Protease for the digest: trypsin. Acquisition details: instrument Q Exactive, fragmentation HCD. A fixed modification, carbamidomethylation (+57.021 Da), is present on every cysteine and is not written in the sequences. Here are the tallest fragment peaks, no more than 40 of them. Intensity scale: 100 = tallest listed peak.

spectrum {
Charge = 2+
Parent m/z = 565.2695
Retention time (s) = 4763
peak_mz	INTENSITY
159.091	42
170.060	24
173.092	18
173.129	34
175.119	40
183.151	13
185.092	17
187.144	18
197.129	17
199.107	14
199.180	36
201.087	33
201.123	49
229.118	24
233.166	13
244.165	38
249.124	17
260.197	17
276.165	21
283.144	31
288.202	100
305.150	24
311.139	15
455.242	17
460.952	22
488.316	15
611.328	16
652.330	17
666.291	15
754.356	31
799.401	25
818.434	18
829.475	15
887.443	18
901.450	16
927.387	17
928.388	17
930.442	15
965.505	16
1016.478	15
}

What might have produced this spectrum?
1) [+42.0106]-AEFEDAHLR: secure

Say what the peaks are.
y1 at 175.119, y2 at 288.202, y5 at 611.328, y7 at 887.443, y8 at 1016.478

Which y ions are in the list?
y1, y2, y5, y7 and y8.

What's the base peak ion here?
For m/z 288.202, the assignment is y2: the last 2 residues (LR), charge 1+.